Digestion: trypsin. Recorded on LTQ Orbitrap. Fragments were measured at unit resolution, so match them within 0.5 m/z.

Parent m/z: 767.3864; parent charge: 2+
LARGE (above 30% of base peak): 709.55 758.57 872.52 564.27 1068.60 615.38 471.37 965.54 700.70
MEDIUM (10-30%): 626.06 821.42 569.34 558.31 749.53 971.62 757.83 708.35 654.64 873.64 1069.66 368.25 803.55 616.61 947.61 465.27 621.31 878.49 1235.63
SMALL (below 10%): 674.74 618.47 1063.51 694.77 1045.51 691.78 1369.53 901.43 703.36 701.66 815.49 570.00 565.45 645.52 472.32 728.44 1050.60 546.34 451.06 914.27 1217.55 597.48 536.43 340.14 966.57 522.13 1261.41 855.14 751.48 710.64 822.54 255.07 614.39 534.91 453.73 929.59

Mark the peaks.
368.25 is b5-H3PO4; 465.27 is b6-H3PO4; 471.37 is y5; 472.32 is y5 M+1; 534.91 is y12++; 558.31 is y6; 564.27 is b7-H3PO4; 565.45 is b7-H3PO4 M+1; 569.34 is y13-H3PO4++; 597.48 is y7-H2O; 615.38 is y7; 618.47 is y13++; 621.31 is b8-H3PO4; 626.06 is y14-H3PO4++; 654.64 is y15-H3PO4++; 703.36 is y15++; 708.35 is b9-H3PO4; 728.44 is y8; 758.57 is precursor-H2O++; 815.49 is y9; 821.42 is b10-H3PO4; 822.54 is b10-H3PO4 M+1; 872.52 is y10; 873.64 is y10 M+1; 878.49 is b11-H3PO4; 901.43 is b10-H2O; 965.54 is b12-H3PO4; 966.57 is b12-H3PO4 M+1; 971.62 is y11; 1045.51 is b12-H2O; 1050.60 is y12-H2O; 1063.51 is b12; 1068.60 is y12; 1069.66 is y12 M+1; 1217.55 is b14; 1235.63 is y13

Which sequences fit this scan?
{"GAGLS[Phospho]PVGSIGSPGGLK": 0.99}

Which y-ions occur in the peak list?
y5, y6, y7, y8, y9, y10, y11, y12, y13 and y15.

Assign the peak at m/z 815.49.
For m/z 815.49, the assignment is y9: the last 9 residues (SIGSPGGLK), charge 1+.

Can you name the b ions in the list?
b12 and b14.